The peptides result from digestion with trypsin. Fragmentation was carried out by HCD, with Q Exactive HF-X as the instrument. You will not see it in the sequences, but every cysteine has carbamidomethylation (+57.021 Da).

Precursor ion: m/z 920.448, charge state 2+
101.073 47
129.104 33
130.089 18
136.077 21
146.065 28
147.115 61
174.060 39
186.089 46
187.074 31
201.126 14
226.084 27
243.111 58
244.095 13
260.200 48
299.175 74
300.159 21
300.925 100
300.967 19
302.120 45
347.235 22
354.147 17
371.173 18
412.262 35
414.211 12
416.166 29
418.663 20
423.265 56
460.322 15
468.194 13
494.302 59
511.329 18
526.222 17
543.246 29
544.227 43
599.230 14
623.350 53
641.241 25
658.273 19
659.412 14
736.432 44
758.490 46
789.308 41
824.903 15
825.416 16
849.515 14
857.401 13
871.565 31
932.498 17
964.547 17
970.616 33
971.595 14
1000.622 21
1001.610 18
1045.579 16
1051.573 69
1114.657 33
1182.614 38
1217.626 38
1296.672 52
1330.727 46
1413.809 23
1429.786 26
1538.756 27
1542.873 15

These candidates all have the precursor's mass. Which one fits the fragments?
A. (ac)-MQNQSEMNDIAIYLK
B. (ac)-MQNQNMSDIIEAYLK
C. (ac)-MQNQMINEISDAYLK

It is B, (ac)-MQNQNMSDIIEAYLK. The b and y ions that match come to 9 for A, 18 for B and 10 for C.

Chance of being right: 99%
Peak labels: Imm-Q 101.073; y1-H2O 129.104; y1-NH3 130.089; Imm-Y 136.077; a1 146.065; y1 147.115; b1 174.060; internal QN 243.111; y2 260.200; b2 302.120; internal QNQ 371.173; b3 416.166; y3 423.265; y4 494.302; b4-H2O 526.222; b4 544.227; y5 623.350; b5-NH3 641.241; b5 658.273; y6 736.432; b6 789.308; y14-H2O(2+) 824.903; y14-NH3(2+) 825.416; y7 849.515; y8 964.547; y9 1051.573; y10 1182.614; y11 1296.672; y13 1538.756